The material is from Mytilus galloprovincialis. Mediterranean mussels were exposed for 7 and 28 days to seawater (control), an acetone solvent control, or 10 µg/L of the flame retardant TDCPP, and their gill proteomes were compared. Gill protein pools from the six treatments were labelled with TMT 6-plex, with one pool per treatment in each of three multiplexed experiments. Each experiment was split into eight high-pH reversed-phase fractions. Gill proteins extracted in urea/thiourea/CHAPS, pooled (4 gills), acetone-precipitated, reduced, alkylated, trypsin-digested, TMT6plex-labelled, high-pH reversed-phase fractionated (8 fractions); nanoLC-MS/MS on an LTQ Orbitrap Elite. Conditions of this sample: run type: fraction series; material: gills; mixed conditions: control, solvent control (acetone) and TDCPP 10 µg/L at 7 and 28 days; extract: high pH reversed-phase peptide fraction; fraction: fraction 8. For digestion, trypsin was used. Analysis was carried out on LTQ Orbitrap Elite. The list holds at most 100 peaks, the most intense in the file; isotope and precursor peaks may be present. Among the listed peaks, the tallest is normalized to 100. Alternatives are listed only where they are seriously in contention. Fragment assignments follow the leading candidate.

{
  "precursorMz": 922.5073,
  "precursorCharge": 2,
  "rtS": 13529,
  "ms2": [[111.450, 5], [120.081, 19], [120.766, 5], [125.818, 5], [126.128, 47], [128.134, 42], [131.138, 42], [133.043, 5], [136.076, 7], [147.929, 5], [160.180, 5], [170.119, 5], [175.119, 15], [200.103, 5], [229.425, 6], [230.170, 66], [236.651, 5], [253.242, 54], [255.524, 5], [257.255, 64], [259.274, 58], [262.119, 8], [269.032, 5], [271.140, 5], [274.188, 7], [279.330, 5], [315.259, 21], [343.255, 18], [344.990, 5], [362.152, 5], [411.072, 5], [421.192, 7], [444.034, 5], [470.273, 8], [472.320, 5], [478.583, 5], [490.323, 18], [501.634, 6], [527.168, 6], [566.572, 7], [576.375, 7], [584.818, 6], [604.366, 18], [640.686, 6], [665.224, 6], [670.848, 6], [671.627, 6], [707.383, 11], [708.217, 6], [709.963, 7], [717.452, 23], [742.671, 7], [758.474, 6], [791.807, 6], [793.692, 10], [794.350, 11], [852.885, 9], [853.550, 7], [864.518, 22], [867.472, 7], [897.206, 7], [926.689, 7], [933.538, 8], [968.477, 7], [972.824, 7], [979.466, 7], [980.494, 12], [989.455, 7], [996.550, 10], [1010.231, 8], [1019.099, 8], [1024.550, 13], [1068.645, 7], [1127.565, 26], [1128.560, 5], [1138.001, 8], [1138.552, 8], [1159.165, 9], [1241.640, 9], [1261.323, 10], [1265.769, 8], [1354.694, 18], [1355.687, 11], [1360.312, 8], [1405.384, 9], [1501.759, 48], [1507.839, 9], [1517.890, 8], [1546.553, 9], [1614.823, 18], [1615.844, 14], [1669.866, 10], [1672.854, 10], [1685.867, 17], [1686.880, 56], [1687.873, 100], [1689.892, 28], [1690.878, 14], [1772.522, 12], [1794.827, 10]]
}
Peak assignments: 175.119 [y1 +R], 274.188 [y2 +V], 707.383 [y6], 980.494 [y8 +C(+57.02)L], 1127.565 [y9 +F], 1354.694 [y11 +NL], 1501.759 [y12 +F], 343.255 [b1 +(+229.16)-L], 490.323 [b2 +F], 604.366 [b3 +N], 717.452 [b4 +L], 864.518 [b5 +F], 1024.550 [b6 +C(+57.02)], 470.273 [y4-NH3], 315.259 [a1], 576.375 [a3], 996.550 [a6], 271.140 [internal GNV], 421.192 [internal LFC(+57.02)], 120.081 [imm F], 133.043 [imm C(cam)], 136.076 [imm Y], 230.170 [intact tag], 126.128 [tag reporter], 128.134 [tag reporter], 131.138 [tag reporter], 1128.560 [y9 M+1], 1355.687 [y11 M+1]
Best hit: (+229.16)-LFNLFC(+57.02)LYGNVVR
Confidence: high
Calculated mass: 1843.0018 Da; Share of listed intensity explained: 39%; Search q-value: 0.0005; Measured neutral mass: 1843.000 Da; Stretches of unproven order: Y8-V11